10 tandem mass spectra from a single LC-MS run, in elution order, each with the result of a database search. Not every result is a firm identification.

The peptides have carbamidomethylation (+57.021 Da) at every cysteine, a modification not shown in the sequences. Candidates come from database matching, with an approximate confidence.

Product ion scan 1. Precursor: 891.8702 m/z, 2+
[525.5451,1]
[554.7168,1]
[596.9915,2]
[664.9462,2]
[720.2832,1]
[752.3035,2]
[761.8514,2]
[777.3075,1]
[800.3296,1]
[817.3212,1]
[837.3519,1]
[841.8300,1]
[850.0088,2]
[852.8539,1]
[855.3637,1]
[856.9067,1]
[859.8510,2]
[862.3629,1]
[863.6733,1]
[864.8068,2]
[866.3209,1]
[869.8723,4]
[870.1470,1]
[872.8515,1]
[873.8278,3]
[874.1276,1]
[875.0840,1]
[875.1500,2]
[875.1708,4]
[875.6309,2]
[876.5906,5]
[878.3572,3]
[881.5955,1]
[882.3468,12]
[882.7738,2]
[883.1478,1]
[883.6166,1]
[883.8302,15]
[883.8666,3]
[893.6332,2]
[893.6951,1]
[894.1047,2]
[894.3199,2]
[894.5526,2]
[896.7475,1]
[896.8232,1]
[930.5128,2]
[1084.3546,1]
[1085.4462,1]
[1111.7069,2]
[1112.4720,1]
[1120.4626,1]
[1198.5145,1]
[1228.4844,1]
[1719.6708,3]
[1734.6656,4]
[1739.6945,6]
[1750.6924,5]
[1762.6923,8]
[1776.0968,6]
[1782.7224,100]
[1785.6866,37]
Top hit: no reliable match
Observed mass: 1781.726 Da

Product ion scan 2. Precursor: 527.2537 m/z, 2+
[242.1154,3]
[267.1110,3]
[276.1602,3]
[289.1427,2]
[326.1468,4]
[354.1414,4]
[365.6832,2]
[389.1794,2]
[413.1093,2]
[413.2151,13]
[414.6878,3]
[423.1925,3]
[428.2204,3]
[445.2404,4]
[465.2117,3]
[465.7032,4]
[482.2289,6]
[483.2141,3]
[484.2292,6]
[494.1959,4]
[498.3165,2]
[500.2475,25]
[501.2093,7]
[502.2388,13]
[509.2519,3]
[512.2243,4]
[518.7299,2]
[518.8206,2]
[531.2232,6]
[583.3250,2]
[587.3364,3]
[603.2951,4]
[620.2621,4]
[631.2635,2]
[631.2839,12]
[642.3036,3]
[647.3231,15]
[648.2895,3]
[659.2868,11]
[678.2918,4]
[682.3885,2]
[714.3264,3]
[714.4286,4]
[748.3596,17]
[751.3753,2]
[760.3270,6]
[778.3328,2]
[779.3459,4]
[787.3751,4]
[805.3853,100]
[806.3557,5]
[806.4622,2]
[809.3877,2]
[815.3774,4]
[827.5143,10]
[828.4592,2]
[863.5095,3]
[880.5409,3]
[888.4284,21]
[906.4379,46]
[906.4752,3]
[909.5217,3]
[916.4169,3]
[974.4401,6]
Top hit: FTGTFSHEK (confidence 0.99)
Calculated monoisotopic mass: 1052.4927 Da; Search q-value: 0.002; Observed mass: 1052.493 Da
Peaks accounted for: 276.1602 (y2), 413.2151 (y3), 500.2475 (y4), 647.3231 (y5), 748.3596 (y6), 805.3853 (y7), 906.4379 (y8), 482.2289 (y4-H2O), 483.2141 (y4-NH3), 242.1154 (y4-NH3^2), 365.6832 (y6-H2O^2), 787.3751 (y7-H2O), 888.4284 (y8-H2O), 389.1794 (b4-H2O), 760.3270 (b7-H2O), 267.1110 (internal-HE), 354.1414 (internal-SHE), 501.2093 (internal-FSHE)

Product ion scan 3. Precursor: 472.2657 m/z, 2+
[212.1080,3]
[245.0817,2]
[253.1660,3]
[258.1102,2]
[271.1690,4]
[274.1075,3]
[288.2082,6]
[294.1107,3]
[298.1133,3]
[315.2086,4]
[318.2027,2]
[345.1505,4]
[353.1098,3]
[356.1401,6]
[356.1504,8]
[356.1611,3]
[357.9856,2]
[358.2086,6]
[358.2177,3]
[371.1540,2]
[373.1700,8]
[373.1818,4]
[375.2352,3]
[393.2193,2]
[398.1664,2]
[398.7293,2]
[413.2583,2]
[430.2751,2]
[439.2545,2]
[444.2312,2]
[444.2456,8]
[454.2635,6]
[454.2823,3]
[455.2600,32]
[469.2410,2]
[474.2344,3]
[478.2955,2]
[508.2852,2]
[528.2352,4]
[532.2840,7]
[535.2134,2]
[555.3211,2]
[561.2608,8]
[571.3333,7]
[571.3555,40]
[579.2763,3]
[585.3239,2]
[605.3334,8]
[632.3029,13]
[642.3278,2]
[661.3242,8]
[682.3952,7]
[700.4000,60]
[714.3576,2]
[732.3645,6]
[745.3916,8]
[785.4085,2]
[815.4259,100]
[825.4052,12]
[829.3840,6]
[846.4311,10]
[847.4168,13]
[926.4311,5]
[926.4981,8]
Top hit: KDEVPSLR (confidence 0.85); another sequence or form (confidence 0.15)
Calculated monoisotopic mass: 942.5134 Da; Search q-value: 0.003; Observed mass: 942.517 Da
Peaks accounted for: 375.2352 (y3), 571.3555 (y5), 700.4000 (y6), 815.4259 (y7), 373.1700 (b3), 358.2086 (y3-NH3), 454.2823 (y4-H2O), 455.2600 (y4-NH3), 682.3952 (y6-H2O)

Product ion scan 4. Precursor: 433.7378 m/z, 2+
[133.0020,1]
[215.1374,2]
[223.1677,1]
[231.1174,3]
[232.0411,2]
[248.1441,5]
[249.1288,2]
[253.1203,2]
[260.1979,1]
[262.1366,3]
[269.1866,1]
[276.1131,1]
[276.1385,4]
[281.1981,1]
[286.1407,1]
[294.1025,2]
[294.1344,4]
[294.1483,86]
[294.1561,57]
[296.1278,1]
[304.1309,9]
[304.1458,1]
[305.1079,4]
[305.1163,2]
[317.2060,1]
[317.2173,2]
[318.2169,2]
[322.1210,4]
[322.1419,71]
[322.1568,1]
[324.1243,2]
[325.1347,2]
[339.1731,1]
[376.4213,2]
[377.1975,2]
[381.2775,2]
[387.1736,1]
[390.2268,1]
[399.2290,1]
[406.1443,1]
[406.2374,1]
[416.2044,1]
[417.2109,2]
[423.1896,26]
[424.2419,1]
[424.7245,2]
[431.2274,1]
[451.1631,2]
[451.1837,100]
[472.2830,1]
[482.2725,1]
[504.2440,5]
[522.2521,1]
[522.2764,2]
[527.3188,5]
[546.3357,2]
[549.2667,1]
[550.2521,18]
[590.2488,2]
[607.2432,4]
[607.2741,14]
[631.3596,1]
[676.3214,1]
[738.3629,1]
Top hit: not identified
Observed mass: 865.461 Da

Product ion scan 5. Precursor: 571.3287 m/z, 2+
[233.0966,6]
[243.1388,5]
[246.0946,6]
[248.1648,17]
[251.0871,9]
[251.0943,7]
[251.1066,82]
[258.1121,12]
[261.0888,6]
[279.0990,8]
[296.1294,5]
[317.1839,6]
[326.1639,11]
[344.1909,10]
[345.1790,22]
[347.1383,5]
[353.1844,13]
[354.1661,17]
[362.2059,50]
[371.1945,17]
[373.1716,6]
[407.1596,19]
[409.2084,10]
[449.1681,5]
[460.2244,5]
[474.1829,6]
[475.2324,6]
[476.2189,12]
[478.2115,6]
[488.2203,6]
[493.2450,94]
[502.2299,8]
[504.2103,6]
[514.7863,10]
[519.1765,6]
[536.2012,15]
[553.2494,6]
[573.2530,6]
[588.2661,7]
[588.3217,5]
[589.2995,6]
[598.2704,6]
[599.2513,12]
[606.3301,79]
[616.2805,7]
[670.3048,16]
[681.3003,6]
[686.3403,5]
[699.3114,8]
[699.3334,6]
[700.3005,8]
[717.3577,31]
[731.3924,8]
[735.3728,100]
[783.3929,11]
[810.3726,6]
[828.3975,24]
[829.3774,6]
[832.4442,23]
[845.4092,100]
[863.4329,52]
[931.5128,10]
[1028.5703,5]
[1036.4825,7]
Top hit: LPVTQEDIVK (confidence 0.85); another sequence or form (confidence 0.15)
Calculated monoisotopic mass: 1140.6390 Da; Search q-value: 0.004; Observed mass: 1140.643 Da
Peaks accounted for: 731.3924 (y6), 832.4442 (y7), 931.5128 (y8), 1028.5703 (y9), 514.7863 (y9^2), 783.3929 (b7)
Probably co-isolated: DYQELMNTK, charge 2, m/z 571.26; its peaks: 279.0990 (b2), 362.2059 (y3), 407.1596 (b3), 493.2450 (y4), 536.2012 (b4), 606.3301 (y5), 735.3728 (y6), 863.4329 (y7)

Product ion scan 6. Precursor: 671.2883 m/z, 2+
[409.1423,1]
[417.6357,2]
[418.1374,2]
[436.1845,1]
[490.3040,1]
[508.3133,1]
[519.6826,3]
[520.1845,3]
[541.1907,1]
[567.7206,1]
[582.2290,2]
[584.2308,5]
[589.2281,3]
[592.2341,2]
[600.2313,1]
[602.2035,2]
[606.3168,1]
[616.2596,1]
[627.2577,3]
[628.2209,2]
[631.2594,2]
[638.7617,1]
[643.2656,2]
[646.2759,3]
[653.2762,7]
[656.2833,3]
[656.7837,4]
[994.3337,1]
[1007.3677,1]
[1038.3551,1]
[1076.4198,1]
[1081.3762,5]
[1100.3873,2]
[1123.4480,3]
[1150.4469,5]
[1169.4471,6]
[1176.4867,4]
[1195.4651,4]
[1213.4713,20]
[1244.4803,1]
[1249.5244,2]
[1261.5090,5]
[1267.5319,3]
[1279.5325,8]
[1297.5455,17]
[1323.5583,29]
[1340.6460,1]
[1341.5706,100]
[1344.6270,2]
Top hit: no confident match
Observed mass: 1340.562 Da

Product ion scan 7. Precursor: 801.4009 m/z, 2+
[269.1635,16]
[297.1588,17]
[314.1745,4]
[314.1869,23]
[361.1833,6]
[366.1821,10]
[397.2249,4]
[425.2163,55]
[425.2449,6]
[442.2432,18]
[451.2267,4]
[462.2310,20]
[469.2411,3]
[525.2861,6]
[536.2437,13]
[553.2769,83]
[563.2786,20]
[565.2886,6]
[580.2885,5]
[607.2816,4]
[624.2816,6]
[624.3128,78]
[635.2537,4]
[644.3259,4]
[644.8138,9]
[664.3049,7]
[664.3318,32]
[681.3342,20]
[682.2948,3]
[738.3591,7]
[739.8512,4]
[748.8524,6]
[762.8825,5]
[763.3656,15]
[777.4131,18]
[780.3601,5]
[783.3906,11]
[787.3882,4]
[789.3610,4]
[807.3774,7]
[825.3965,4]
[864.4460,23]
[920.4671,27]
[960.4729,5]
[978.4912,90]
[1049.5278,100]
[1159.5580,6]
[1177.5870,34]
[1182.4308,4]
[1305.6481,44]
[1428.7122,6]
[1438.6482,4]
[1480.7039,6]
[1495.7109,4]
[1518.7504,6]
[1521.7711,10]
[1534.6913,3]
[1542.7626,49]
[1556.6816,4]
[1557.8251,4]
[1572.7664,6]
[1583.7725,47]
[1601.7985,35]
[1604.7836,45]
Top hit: no confident match
Observed mass: 1600.787 Da

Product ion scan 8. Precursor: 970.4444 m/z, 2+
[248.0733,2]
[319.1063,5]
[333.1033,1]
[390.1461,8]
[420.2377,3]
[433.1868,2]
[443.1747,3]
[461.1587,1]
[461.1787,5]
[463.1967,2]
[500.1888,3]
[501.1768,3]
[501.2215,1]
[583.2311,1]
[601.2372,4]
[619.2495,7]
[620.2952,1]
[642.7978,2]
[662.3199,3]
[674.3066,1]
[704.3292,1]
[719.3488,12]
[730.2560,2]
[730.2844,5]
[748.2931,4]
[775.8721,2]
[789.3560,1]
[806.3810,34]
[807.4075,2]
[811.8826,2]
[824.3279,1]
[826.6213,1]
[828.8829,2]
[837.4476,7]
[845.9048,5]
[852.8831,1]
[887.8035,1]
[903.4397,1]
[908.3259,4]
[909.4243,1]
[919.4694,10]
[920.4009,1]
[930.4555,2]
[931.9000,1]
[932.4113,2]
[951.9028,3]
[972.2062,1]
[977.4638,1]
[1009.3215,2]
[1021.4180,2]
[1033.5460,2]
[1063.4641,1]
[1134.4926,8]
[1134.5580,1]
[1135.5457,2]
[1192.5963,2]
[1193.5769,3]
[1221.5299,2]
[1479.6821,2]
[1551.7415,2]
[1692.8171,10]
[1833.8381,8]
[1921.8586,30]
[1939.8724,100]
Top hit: no confident match
Observed mass: 1938.874 Da

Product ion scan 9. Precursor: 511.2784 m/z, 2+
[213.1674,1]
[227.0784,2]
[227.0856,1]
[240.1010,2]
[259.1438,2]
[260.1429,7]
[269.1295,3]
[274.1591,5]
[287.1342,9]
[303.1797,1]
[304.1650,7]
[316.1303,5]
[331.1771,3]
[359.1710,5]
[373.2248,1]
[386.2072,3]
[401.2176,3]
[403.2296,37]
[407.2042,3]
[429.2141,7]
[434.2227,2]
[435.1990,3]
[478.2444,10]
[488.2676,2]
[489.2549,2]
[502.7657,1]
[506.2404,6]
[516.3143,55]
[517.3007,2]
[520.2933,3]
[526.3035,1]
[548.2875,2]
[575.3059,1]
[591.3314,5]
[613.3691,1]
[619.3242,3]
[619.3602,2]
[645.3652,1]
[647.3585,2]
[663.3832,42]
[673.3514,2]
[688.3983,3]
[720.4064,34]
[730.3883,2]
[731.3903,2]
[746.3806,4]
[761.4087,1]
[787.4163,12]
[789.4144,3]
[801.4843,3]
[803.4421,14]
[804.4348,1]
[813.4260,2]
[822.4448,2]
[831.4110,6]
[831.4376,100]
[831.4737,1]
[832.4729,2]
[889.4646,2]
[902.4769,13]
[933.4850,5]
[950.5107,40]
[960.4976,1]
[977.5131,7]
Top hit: no confident match
Observed mass: 1020.542 Da

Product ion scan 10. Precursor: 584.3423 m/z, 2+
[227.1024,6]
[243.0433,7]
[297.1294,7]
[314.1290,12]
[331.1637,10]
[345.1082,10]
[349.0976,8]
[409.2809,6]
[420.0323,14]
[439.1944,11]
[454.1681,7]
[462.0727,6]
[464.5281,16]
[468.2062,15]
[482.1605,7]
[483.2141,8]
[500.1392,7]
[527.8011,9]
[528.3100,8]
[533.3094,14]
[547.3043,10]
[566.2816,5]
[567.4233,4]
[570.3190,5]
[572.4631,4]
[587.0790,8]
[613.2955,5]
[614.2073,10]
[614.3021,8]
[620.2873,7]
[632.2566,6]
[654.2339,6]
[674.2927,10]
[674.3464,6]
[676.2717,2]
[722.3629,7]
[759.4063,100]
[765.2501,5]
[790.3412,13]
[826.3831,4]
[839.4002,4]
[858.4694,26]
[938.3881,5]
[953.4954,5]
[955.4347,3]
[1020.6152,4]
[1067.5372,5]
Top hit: LPVVPESWLK (confidence 0.70); another sequence or form (confidence 0.30)
Observed mass: 1166.670 Da
Peaks accounted for: 533.3094 (y4), 759.4063 (y6), 858.4694 (y7), 527.8011 (y9^2), 409.2809 (b4), 613.2955 (internal-PESWL)

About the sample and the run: Digest: trypsin. Spectra from timsTOF Pro.